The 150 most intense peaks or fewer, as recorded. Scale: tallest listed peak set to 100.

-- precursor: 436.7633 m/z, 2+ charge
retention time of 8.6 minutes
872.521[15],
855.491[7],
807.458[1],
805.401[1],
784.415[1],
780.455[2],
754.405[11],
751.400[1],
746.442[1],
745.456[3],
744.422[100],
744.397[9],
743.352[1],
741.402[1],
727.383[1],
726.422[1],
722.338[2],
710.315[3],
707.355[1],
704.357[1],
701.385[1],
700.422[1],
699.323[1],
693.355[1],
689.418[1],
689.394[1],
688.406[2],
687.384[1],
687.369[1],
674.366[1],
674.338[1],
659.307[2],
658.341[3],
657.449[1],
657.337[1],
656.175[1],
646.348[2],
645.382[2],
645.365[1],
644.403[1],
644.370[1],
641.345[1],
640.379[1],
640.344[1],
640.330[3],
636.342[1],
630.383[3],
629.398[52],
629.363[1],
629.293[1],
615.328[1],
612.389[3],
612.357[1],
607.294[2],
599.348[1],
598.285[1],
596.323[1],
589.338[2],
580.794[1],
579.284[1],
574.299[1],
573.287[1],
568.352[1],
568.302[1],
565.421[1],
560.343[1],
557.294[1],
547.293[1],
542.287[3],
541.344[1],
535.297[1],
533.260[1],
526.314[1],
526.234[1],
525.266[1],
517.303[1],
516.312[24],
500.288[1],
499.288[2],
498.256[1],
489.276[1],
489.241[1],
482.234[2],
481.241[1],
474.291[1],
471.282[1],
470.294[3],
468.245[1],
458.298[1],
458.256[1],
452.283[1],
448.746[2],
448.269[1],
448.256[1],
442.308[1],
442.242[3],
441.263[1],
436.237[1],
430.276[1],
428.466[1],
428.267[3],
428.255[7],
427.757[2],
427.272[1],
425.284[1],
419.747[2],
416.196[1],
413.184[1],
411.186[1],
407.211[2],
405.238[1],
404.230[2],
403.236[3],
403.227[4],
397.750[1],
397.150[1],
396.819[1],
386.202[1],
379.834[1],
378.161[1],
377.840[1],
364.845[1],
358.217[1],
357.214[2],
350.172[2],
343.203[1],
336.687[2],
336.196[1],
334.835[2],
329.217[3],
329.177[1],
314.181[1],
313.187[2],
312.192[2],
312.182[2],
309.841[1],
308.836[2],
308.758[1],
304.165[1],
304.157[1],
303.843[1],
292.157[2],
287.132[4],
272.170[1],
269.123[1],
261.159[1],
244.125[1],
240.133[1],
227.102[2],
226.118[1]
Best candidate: KDILVER
Match confidence: very strong
Monoisotopic mass: 871.5127 Da
Error: -0.8 ppm
Intensity explained: 52%
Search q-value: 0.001
Protein's organism: Caulobacter vibrioides
Measured neutral mass: 871.512 Da
Termini: one end was not made by the enzyme
Residues the ladder does not order: E6-R7
Peak annotations: 304.16 is y_2 +ER, 403.23 is y_3 +V, 516.31 is y_4 +L, 629.40 is y_5 +I, 744.42 is y_6 +D, 244.13 is b_2 +KD, 357.21 is b_3 +I, 470.29 is b_4 +L, 287.13 is y_2-NH3, 386.20 is y_3-NH3, 499.29 is y_4-NH3, 612.36 is y_5-NH3, 726.42 is y_6-H2O, 727.38 is y_6-NH3, 226.12 is b_2-H2O, 227.10 is b_2-NH3, 452.28 is b_4-H2O, 329.22 is a_3, 427.76 is p-H2O++, 428.26 is p-NH3++, 358.22 is b_3 isotope, 404.23 is y_3 isotope, 405.24 is y_3 2nd isotope, 500.29 is y_4-NH3 isotope

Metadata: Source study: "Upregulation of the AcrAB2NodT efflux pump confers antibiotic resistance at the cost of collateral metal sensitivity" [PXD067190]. The sample was obtained from Caulobacter vibrioides. Sample conditions: material: whole cells (total protein fraction). The digesting enzyme was trypsin. The instrument used was timsTOF Pro.